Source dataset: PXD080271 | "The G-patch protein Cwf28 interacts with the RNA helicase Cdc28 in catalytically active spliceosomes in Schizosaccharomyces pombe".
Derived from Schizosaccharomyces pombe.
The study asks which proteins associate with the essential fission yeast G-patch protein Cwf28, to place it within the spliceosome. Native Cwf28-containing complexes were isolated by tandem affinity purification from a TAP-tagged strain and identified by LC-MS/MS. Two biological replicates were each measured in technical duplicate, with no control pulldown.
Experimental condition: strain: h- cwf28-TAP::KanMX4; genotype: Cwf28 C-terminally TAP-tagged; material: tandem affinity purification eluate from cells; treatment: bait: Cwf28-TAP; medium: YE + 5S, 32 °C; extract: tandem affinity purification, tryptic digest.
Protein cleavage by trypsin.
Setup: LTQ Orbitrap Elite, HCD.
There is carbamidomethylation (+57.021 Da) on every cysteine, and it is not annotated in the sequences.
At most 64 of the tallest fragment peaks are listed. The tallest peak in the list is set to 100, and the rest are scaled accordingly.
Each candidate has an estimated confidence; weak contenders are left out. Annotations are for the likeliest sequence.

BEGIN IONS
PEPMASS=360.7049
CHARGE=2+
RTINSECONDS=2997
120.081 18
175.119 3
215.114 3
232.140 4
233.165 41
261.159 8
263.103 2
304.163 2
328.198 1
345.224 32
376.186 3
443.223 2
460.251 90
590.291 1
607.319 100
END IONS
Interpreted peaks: 261.159 (y3 +GGK); 607.319 (y6 +AQF); 304.163 (y6++); 460.251 (b4); 590.291 (y6-NH3); 443.223 (b4-NH3); 120.081 (imm. F)
Leading candidate: LAQFGGK
Confidence: 60%
Precursor neutral mass: 719.395 Da